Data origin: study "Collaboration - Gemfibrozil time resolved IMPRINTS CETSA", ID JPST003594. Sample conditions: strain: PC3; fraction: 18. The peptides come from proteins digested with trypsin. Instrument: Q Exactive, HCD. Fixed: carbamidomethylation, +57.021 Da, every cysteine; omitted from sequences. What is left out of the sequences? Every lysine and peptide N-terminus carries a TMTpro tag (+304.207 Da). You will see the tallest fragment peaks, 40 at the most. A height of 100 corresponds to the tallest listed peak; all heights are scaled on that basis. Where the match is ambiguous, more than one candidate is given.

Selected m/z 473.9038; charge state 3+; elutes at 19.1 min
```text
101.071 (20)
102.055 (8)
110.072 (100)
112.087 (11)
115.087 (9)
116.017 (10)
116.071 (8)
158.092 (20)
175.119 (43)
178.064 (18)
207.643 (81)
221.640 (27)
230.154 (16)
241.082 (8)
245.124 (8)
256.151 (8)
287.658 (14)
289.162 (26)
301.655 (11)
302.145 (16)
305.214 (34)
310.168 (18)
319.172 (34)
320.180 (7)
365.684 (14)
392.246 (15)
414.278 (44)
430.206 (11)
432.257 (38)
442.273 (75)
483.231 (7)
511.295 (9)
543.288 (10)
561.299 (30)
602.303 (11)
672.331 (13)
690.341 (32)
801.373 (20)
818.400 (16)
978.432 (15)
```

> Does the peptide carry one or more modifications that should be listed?
No, none.

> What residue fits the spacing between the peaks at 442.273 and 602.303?
Gap of 160.030 observed, consistent with residue mass 160.031 for cysteine (C) with carbamidomethylation.

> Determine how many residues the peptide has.
Residue count: 9.

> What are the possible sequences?
HCQEEIGSR
Match confidence: high, 99%

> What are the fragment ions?
175.119 (y1); 319.172 (y3); 432.257 (y4); 561.299 (y5); 690.341 (y6); 818.400 (y7); 978.432 (y8); 442.273 (b1); 221.640 (b1++); 602.303 (b2); 301.655 (b2++); 365.684 (b3++); 430.206 (b4++); 158.092 (y1-NH3); 245.124 (y2-NH3); 302.145 (y3-NH3); 543.288 (y5-H2O); 672.331 (y6-H2O); 801.373 (y7-NH3); 414.278 (a1); 101.071 (imm(Q)); 102.055 (imm(E)); 110.072 (imm(H)); 112.087 (imm(R-NH3)); 305.214 (tag ion)

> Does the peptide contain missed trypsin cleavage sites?
It has none.